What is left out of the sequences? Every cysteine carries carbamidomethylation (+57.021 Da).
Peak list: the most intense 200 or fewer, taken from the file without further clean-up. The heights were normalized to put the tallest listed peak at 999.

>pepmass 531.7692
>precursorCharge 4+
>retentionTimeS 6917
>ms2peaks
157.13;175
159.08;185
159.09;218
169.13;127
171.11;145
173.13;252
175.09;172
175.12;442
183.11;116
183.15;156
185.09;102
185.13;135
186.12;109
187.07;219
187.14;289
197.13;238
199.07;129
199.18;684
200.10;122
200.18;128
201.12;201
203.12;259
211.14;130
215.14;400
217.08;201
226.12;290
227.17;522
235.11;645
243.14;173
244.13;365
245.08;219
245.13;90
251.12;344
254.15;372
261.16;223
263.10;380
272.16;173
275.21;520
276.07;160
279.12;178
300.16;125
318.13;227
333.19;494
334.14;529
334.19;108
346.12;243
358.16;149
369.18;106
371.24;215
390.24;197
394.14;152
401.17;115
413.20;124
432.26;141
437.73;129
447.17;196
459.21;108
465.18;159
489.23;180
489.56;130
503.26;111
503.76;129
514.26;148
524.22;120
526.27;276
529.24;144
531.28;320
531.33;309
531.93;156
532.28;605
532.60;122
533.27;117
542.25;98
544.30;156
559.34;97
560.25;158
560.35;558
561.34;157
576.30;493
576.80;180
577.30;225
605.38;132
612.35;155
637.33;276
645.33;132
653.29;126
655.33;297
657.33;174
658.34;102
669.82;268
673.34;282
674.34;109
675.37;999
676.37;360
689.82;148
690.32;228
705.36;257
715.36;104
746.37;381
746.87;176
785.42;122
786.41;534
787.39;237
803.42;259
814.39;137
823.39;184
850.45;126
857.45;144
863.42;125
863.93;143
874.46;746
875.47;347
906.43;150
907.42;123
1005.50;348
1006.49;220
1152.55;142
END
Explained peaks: 275.21 = y2 +KK; 390.24 = y3 +D; 560.35 = y5 +GI; 675.37 = y6 +N(+0.98); 803.42 = y7 +Q; 874.46 = y8 +A; 437.73 = y8++; 1005.50 = y9 +M; 503.26 = y9++; 1152.55 = y10 +F; 576.80 = y10++; 669.82 = y12++ +AD; 227.17 = b2 +LL; 544.30 = b5 +TTD; 673.34 = b6 +E; 786.41 = b7 +I; 857.45 = b8 +A; 272.16 = y5-NH3++; 785.42 = y7-H2O; 655.33 = b6-H2O; 199.18 = a2; 300.16 = int IAD; 318.13 = int TTD; 334.14 = int ADF; 346.12 = int TDE; 358.16 = int DEI; 394.14 = int DFM; 401.17 = int N(+0.98)GID; 447.17 = int TTDE; 465.18 = int ADFM; 200.18 = a2 isotope; 577.30 = y10++ isotope; 676.37 = y6 isotope; 875.47 = y8 isotope
Sequence: LLTTDEIADFMAQN(+0.98)GIDKK
Estimated confidence: secure, 99%
PTMs: deamidation on N14
Elemental formula: C92H150N22O33S
Precursor mass error: +1.0 ppm
Explained intensity: 38%
Cleavages seen: 13 of 18
Protein's organism: Cupriavidus metallidurans
Observed mass: 2123.048 Da

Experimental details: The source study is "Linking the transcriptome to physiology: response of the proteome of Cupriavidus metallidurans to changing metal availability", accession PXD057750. The sample analysed here came from Cupriavidus metallidurans CH34. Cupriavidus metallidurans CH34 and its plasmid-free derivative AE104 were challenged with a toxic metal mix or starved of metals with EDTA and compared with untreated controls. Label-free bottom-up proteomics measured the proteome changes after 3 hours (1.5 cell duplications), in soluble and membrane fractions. Experimental condition: medium: Tris-buffered mineral salt medium with sodium gluconate. Protease: trypsin. For these measurements the instrument was Orbitrap Exploris 480 and fragmentation was done by HCD.